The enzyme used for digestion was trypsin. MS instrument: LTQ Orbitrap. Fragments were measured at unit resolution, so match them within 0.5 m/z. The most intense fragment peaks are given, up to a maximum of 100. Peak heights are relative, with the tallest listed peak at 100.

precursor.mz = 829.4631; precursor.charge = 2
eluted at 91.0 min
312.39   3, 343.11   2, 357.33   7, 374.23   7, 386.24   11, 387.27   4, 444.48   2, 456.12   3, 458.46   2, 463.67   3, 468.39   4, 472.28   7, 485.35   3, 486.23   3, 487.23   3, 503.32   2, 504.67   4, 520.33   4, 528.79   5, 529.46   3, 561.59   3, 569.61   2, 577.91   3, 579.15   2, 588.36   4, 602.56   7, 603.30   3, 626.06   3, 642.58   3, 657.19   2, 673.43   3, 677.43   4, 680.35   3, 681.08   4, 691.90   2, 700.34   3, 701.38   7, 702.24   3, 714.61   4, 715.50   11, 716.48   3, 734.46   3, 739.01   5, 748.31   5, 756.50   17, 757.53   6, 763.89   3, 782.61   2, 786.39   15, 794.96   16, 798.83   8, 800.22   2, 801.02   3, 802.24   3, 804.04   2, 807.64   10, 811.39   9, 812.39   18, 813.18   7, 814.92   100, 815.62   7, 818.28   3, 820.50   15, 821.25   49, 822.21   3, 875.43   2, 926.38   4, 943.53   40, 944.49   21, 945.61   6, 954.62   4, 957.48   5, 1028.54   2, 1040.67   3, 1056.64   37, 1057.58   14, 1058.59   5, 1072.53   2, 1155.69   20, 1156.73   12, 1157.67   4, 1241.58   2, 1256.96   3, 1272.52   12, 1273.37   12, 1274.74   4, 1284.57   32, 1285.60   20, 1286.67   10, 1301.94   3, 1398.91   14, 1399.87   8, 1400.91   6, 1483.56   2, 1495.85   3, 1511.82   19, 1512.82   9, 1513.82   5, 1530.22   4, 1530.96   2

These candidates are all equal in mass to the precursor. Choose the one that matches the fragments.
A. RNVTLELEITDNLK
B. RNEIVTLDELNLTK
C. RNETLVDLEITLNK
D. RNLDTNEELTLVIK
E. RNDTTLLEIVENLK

Choice E (RNDTTLLEIVENLK).

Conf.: 0.99
Ions assigned: y3-NH3 = 357.33 | y3 = 374.23 | b3 = 386.24 | y4-H2O = 485.35 | y4 = 503.32 | b5 = 588.36 | a6 = 673.43 | b6 = 701.38 | b6 M+1 = 702.24 | y6 = 715.50 | y6 M+1 = 716.48 | b13(2+) = 756.50 | parent-H2O(2+) = 820.50 | b8 = 943.53 | b8 M+1 = 944.49 | b9 = 1056.64 | b9 M+1 = 1057.58 | b10 = 1155.69 | b10 M+1 = 1156.73 | b11 = 1284.57 | b11 M+1 = 1285.60 | b12 = 1398.91 | b12 M+1 = 1399.87 | b13 = 1511.82 | b13 M+1 = 1512.82